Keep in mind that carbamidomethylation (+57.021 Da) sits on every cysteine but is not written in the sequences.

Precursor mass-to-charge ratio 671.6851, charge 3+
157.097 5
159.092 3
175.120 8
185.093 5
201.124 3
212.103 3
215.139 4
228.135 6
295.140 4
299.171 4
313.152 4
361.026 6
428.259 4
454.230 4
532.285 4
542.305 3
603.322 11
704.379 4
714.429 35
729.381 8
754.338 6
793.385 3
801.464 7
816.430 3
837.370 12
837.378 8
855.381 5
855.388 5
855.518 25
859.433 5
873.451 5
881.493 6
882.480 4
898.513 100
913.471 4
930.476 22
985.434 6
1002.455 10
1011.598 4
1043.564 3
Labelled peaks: 898.51 (y8), 714.43 (y6), 837.37 (b8-H2O), 1002.46 (b9), 175.12 (y1), 801.46 (y7), 228.14 (b2), 881.49 (y8-NH3), 985.43 (b9-NH3), 754.34 (b7), 185.09 (internal-PS), 157.10 (internal-PS-CO), 855.38 (b8), 1011.60 (y9), 295.14 (internal-PNT-H2O), 299.17 (b3), 313.15 (internal-PNT), 215.14 (internal-IT), 212.10 (internal-PN)
Candidate peptides:
1. INAEDPNTFLPSPGK[Carbamyl]ITR: 90%
Calculated mass: 2012.0327 Da; Intensity explained: 63%; Bonds covered: 9 of 17; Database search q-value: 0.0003; Measured neutral mass: 2012.033 Da; Order taken from the database: I1-N2, E4-N7, P13-T17

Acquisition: Sample from Enterobacter cloacae. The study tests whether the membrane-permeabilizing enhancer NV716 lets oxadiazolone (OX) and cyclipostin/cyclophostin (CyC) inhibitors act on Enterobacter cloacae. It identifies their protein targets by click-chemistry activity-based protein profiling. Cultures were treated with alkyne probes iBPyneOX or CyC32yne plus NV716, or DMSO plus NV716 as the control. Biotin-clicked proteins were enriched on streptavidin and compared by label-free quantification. Sample conditions: strain: ATCC 23355; material: cell lysate; extract: streptavidin enrichment of click-labelled proteins. Proteins were subjected to digestion with trypsin. The spectra were recorded on Q Exactive Plus. Note that fragments of known charge are reported as if singly charged.